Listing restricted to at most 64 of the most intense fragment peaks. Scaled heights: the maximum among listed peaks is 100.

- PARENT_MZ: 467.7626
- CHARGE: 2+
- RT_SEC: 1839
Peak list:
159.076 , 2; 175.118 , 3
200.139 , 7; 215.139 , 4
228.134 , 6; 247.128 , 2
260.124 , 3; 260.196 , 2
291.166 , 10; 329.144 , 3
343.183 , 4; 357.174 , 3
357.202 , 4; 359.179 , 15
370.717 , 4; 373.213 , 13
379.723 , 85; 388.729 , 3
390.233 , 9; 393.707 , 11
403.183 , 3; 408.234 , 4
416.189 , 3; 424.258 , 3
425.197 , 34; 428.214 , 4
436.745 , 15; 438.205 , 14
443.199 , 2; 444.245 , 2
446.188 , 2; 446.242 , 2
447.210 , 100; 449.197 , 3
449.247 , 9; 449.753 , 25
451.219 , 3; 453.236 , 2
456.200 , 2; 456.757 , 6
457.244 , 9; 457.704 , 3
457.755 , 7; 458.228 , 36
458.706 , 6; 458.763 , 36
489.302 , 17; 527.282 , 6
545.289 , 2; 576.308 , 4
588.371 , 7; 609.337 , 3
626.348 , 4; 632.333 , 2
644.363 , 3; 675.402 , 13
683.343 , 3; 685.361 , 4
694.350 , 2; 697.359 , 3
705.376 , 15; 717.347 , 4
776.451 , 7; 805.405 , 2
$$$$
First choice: TGTSVVVGSK, probability 0.99
Modified residues: none
Molecular formula: C39H71N11O15
Calculated mass: 933.5131 Da
Precursor error: -2.6 ppm
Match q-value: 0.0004
Measured neutral mass: 933.511 Da
Stretches of unproven order: T1-G2, G8-K10
Annotation:
379.723 → y8-H2O^2
458.763 → prec-H2O^2
489.302 → y5
675.402 → y7
291.166 → y3
390.233 → y4
588.371 → y6
776.451 → y8
527.282 → b6-H2O
428.214 → b5-H2O
626.348 → b7-H2O
408.234 → y9-H2O^2
260.124 → b3
388.729 → y8^2
329.144 → b4-H2O
644.363 → b7
545.289 → b6
159.076 → b2

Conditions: Digestion: trypsin. Mass spectrometer LTQ Orbitrap Velos, fragmentation CID.